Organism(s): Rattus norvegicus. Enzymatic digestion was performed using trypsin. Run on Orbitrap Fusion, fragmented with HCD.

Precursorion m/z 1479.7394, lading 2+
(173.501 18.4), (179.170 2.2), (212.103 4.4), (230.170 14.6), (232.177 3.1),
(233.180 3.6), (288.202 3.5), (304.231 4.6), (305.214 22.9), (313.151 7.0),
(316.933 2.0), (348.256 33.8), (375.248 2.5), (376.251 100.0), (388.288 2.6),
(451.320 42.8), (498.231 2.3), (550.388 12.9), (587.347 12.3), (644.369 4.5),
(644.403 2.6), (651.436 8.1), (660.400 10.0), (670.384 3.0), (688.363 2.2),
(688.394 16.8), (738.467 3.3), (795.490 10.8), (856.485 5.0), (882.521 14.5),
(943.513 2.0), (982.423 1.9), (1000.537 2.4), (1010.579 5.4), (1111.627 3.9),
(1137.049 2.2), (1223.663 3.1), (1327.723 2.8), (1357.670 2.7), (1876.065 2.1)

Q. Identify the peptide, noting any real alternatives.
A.
- [+304.2071]-APNTPASGANGDGSMSQTQSGSTVK[+304.2071] (firm, 99%)

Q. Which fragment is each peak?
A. [(451.320, "y1"), (550.388, "y2"), (651.436, "y3"), (738.467, "y4"), (795.490, "y5"), (882.521, "y6"), (1010.579, "y7"), (1111.627, "y8"), (376.251, "b1"), (587.347, "b3"), (688.394, "b4"), (856.485, "b6"), (943.513, "b7"), (1000.537, "b8"), (1357.670, "b12"), (670.384, "b4-18"), (348.256, "a1"), (660.400, "a4"), (212.103, "internal-PN"), (313.151, "internal-PNT"), (498.231, "internal-PASGAN"), (305.214, "whole tag")]

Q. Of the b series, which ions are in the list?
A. b1, b3, b4, b6, b7, b8 and b12.

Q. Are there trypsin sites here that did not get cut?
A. Zero missed sites.